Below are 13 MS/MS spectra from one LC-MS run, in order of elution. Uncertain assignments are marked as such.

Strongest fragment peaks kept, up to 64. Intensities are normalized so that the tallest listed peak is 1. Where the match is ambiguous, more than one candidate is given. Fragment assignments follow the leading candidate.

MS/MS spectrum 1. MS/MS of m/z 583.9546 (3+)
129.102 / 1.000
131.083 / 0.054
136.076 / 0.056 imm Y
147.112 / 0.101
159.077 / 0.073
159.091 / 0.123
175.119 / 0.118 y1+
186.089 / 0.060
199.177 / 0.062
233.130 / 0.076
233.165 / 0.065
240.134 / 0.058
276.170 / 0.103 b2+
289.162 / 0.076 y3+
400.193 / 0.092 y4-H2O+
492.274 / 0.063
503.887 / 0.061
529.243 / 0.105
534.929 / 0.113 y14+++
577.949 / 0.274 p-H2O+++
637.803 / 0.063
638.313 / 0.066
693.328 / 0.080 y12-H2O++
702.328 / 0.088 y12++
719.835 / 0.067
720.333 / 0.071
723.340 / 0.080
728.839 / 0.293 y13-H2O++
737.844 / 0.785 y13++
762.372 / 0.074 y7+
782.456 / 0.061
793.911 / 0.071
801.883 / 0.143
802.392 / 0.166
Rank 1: FKAEVYVLSKEEGGR with a calcium ion in place of two protons (+37.947 Da); the site is not settled
Estimated confidence: 0.40
Neutral mass: 1748.842 Da

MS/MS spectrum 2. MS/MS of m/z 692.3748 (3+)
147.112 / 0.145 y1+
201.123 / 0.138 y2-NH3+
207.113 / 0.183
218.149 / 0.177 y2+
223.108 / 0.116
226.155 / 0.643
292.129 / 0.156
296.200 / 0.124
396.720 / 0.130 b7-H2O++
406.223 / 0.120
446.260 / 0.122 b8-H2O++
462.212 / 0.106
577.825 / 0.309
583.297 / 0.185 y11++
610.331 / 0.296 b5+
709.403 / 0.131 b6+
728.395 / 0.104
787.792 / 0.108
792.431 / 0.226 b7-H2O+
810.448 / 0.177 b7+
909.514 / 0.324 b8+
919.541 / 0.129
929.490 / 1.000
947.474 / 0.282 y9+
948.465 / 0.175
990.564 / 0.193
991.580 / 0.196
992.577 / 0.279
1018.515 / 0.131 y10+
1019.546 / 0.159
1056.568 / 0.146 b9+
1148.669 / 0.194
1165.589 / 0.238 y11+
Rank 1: RPDQLVTVFAGQDKEATAK selected as M+1
Estimated confidence: 0.90
Modified residues: none
Theoretical neutral mass: 2073.0855 Da
Bonds covered: 8 of 18
Neutral mass: 2074.103 Da (M+1 peak)

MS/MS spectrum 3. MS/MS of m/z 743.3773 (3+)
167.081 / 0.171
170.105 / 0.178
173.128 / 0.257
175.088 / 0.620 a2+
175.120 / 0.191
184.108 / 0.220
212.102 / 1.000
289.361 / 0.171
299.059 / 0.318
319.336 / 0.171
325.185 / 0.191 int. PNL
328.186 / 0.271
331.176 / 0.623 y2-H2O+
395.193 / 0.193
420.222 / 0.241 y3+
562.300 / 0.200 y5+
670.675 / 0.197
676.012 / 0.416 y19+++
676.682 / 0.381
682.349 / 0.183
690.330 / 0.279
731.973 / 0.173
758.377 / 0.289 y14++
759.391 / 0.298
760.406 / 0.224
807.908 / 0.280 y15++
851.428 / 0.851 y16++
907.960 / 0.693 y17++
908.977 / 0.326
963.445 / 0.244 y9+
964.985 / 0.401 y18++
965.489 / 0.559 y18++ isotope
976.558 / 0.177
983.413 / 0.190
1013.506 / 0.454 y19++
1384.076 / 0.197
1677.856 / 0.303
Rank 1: AMPNLSVIRPADGNETAAAW[Oxidation]K
Estimated confidence: 0.40
Neutral mass: 2227.110 Da

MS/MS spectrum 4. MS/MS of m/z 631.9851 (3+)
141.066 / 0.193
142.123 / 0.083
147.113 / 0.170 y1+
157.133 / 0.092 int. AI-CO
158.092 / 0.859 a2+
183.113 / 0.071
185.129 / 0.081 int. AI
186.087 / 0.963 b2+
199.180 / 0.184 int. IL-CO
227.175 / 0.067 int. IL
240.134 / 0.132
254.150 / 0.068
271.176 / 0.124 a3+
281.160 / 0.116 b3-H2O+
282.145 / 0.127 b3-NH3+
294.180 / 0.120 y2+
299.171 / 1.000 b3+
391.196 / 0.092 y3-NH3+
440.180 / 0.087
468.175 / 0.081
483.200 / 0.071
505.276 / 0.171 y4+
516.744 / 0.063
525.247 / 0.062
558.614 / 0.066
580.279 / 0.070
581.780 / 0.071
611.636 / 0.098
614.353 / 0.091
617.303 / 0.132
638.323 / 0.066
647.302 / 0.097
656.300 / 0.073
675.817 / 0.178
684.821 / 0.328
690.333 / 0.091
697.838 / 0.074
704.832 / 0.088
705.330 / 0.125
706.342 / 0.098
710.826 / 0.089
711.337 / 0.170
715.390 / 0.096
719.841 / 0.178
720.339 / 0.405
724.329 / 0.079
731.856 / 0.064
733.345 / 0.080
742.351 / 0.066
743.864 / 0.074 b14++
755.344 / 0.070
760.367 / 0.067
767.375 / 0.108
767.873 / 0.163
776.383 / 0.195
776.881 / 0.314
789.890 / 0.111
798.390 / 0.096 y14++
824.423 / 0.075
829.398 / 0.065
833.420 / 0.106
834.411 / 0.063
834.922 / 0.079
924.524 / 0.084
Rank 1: NAILATGSRPIELPNFK with an iron(III) ion in place of three protons (+52.911 Da); the site is not settled
Estimated confidence: 0.40
Neutral mass: 1892.933 Da

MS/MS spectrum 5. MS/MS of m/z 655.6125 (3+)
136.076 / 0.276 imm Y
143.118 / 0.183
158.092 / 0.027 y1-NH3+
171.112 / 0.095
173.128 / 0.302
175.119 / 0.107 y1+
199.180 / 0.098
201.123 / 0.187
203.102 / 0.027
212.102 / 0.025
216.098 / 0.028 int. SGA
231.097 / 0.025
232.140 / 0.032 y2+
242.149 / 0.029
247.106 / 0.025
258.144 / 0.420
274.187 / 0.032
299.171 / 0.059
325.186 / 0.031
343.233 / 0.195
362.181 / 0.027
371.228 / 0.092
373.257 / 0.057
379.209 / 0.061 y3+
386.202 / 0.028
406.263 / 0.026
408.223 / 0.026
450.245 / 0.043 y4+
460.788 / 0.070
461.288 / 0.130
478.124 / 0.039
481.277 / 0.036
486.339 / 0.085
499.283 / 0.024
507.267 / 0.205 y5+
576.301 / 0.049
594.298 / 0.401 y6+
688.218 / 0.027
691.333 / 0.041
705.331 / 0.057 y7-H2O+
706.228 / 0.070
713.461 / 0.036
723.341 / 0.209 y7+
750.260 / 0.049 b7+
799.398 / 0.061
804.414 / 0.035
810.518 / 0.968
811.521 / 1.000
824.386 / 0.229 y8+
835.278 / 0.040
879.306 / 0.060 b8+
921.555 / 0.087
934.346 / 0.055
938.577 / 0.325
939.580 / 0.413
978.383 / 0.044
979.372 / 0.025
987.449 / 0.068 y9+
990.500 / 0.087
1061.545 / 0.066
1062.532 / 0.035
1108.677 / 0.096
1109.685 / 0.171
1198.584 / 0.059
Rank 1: GNPTVEVEVYTESGAFGR + an iron(III) ion in place of three protons (+52.911 Da) (site open)
Estimated confidence: 0.90
Neutral mass: 1963.816 Da

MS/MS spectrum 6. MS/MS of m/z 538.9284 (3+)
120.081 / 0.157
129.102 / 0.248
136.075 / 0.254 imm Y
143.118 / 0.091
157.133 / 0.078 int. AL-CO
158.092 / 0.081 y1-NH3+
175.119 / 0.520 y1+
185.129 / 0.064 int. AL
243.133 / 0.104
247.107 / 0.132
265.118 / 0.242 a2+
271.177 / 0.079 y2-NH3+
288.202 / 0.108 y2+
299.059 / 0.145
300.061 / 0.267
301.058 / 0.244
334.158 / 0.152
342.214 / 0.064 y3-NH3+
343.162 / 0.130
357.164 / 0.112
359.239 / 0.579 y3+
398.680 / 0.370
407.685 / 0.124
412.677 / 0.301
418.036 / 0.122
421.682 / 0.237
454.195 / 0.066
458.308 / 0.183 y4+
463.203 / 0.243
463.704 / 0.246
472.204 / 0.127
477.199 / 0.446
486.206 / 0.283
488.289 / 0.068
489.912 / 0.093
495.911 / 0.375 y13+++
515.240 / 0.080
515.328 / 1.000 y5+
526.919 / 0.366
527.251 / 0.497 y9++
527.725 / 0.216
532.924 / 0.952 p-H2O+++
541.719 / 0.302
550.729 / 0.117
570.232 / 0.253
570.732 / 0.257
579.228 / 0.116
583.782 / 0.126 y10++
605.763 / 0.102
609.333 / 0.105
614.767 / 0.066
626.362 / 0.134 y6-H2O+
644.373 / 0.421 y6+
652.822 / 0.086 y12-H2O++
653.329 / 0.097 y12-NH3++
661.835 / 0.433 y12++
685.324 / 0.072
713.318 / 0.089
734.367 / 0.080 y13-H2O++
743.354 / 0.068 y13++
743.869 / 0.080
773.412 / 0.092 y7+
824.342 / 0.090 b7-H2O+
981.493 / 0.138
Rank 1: EYGVLIEEEGVALR with a calcium ion in place of two protons (+37.947 Da) (unlocalised)
Estimated confidence: 0.90
Neutral mass: 1613.763 Da

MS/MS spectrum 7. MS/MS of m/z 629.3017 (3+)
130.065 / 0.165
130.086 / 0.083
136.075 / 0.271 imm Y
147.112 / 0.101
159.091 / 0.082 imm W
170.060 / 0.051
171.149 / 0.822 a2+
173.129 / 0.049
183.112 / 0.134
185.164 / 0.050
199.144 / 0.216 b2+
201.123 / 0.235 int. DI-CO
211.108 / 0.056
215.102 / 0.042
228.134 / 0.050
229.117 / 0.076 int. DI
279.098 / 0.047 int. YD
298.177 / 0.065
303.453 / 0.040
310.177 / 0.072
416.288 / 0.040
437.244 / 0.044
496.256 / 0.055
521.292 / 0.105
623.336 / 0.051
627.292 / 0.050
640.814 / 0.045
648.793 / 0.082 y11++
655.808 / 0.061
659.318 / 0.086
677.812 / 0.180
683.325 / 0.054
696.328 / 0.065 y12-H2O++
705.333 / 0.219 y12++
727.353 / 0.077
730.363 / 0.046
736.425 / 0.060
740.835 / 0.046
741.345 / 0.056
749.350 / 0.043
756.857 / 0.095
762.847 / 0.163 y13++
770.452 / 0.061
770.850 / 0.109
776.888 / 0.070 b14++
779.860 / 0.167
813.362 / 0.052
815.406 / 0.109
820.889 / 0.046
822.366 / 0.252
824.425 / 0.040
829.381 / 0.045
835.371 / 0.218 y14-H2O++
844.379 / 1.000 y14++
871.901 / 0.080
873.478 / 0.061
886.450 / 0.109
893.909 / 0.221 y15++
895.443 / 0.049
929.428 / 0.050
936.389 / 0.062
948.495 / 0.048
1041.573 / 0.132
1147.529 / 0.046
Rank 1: VVYDITSKPPATIEWE + a calcium ion in place of two protons (+37.947 Da) (site open)
Estimated confidence: 0.40
Neutral mass: 1884.883 Da

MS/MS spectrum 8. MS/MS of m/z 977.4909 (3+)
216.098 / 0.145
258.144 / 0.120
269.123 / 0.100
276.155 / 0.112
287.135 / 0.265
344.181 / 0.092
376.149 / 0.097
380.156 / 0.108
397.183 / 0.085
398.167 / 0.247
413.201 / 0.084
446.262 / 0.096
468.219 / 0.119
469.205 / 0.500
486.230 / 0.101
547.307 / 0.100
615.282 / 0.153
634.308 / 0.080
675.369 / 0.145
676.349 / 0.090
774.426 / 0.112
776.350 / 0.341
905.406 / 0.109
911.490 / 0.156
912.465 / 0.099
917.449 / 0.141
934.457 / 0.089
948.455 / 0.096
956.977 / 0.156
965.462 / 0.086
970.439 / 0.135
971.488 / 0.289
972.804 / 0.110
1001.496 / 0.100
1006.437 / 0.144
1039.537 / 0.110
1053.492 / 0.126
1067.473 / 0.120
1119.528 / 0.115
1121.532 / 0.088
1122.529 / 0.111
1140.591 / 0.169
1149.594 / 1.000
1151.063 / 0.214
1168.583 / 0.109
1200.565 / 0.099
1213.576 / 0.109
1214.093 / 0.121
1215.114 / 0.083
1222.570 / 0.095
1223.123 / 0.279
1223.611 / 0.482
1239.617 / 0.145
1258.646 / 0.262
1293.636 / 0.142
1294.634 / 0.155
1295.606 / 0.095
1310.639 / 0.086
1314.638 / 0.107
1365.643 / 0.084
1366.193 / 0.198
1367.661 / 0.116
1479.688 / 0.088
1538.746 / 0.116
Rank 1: not identified
Neutral mass: 2929.451 Da

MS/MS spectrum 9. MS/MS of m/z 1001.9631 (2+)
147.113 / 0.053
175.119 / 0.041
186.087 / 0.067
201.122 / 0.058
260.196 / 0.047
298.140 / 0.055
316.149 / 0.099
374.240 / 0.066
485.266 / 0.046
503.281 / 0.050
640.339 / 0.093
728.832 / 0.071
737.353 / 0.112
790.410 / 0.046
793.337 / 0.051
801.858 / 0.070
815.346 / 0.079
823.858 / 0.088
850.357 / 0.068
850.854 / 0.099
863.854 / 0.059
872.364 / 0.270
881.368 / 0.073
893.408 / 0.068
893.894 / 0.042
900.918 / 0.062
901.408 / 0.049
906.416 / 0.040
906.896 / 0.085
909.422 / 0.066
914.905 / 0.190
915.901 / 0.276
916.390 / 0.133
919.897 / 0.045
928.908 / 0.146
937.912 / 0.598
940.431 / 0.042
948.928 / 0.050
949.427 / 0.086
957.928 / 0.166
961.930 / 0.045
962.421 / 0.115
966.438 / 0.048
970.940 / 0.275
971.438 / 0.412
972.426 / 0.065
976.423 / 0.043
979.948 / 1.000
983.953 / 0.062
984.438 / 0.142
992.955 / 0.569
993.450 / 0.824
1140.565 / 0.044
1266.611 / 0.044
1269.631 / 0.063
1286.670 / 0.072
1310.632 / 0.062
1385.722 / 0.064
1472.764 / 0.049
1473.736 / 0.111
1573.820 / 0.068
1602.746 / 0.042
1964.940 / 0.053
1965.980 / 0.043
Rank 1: unidentified
Neutral mass: 2001.912 Da

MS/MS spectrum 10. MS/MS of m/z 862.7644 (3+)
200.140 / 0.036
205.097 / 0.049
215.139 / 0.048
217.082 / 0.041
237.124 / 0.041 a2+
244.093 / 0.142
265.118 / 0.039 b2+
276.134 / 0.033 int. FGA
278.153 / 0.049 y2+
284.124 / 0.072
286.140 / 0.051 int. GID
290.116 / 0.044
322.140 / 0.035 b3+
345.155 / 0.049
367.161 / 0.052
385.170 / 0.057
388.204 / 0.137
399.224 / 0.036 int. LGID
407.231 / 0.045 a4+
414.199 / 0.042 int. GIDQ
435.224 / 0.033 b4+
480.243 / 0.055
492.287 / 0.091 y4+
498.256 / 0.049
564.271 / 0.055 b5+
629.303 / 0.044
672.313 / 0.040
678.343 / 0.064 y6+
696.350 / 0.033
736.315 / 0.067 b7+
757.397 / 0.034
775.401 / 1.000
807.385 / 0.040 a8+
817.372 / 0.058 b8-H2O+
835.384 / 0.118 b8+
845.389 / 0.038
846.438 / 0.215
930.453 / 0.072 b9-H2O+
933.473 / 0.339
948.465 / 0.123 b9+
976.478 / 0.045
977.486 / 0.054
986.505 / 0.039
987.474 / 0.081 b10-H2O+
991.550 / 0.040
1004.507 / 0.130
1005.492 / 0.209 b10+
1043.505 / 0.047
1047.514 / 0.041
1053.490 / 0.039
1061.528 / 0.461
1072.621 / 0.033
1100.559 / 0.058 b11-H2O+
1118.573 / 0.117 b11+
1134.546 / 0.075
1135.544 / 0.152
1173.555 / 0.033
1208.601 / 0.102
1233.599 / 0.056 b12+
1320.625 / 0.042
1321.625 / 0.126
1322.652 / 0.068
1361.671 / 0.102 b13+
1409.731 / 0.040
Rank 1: YTGLEGDVLGIDQFGASAP[Oxidation]GETIMK selected as M+1
Estimated confidence: 0.80
Could also be: YTGLEGDVLGIDQFGASAPGETIM[Oxidation]K selected as M+1 0.05
Too few site-determining ions to place the modification firmly.
Neutral mass: 2585.271 Da (M+1 peak)

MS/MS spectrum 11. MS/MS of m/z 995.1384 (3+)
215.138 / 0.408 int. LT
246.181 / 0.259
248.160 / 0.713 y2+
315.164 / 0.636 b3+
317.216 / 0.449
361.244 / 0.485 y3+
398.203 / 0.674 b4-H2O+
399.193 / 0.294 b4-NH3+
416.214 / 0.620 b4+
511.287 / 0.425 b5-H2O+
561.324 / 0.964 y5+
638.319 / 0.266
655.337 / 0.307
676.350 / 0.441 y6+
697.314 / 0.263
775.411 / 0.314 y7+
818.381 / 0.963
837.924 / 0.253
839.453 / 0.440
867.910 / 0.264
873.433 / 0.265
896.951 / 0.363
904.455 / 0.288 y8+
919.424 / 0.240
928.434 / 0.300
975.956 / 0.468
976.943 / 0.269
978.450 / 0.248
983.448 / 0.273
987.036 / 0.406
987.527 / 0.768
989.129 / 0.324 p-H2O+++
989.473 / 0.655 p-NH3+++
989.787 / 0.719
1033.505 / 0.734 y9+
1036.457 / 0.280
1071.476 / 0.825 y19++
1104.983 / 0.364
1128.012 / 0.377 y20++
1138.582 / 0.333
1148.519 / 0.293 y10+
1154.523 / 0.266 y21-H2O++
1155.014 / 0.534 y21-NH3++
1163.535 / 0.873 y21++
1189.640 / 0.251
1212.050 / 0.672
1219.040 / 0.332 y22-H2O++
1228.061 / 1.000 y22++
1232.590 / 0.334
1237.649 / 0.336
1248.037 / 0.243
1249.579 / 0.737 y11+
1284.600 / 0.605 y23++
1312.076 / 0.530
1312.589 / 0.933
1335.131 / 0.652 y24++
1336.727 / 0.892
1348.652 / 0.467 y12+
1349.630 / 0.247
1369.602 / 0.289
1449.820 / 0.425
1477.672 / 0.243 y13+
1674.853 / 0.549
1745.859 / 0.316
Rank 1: SNLTLEAIAQAENLEVTDEEVDAELTK, carrying a potassium ion in place of a proton (+37.956 Da) at an undetermined site
Estimated confidence: 0.90
Neutral mass: 2982.393 Da

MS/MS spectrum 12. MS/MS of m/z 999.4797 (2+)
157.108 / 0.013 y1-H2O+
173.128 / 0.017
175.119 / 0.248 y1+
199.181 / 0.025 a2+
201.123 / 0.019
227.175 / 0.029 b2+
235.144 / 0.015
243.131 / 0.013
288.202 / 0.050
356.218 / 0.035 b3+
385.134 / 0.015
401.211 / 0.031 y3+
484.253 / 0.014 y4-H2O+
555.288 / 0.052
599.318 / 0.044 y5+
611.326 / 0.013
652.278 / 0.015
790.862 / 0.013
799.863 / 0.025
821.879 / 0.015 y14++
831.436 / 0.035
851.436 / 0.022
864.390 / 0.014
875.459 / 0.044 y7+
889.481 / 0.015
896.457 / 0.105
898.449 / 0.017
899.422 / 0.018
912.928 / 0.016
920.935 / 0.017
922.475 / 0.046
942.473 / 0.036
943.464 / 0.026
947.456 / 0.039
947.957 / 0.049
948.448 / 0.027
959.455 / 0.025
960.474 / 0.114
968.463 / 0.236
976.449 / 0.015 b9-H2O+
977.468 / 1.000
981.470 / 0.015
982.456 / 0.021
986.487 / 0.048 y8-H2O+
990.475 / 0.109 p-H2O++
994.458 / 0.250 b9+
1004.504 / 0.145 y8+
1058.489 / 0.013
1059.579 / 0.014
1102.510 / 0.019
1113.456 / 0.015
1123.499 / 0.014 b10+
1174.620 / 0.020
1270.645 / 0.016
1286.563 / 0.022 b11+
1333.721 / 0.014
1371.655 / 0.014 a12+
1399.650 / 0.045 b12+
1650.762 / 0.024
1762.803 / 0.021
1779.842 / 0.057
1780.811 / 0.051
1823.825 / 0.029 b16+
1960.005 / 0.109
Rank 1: ILELMAAVDEYIPTPER, carrying a calcium ion in place of two protons (+37.947 Da) at an undetermined site
Estimated confidence: 0.90
Neutral mass: 1996.945 Da

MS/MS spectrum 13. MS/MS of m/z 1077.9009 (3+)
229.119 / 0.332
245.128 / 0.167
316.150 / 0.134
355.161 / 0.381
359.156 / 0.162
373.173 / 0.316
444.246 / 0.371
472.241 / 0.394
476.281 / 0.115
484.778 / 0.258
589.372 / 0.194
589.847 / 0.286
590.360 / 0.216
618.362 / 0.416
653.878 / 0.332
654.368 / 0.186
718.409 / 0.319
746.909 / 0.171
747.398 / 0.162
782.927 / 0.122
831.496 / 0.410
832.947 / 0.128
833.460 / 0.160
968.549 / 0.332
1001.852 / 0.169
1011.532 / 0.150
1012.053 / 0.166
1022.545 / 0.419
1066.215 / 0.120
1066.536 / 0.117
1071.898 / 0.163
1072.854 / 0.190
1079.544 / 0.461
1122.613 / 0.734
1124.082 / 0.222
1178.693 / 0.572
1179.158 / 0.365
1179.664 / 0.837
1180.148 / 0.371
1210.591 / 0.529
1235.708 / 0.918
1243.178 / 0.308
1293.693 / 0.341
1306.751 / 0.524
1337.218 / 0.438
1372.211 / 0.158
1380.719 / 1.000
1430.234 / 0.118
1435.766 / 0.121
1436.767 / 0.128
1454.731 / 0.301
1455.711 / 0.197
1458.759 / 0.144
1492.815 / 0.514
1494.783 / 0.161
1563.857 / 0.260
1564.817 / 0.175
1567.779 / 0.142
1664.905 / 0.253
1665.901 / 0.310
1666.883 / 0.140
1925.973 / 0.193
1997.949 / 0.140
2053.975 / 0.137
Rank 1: not identified
Neutral mass: 3230.681 Da

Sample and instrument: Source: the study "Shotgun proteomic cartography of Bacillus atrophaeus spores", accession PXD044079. The specimen is from Bacillus atrophaeus ATCC 9372. The sample: strain: ATCC 9372; material: spores; extract: SDS-PAGE single band, trypsin digest. Digest: trypsin. Spectra were acquired on Q Exactive HF.